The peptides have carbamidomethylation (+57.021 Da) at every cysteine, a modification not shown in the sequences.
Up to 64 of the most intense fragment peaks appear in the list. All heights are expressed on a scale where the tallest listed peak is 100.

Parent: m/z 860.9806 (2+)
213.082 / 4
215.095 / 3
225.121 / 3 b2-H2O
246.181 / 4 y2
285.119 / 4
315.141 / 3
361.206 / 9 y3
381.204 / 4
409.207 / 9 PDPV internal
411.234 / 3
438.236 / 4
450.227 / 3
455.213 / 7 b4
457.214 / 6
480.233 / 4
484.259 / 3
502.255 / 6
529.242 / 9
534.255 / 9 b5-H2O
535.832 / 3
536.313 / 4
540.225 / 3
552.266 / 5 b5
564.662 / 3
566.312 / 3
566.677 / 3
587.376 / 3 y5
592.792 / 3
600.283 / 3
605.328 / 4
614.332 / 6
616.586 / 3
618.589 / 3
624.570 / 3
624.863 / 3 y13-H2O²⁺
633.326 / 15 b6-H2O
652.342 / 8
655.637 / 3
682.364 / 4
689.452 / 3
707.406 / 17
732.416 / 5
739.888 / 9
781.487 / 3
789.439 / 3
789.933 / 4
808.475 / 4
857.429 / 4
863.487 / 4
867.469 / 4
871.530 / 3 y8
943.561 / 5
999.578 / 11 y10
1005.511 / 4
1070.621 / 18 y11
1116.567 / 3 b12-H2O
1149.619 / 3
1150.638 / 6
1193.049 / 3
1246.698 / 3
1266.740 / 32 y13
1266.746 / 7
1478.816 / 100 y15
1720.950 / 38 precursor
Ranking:
- ELPDPVAGAGQVLIDVK: very strong, 99%
Mods: none; Calculated mass: 1719.9407 Da; Mass error: +3.5 ppm; Explained intensity: 57%; Bond coverage: 9 of 16; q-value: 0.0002; Protein: Quinone oxidoreductase (CCNA_00095, A0A0H3C4H1); Termini: one end was not made by the enzyme

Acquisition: This sample is of Caulobacter vibrioides NA1000 origin. Conditions of this sample: strain: NA1000; medium: PYE. Proteins were proteolysed with trypsin. Instrument = timsTOF Pro.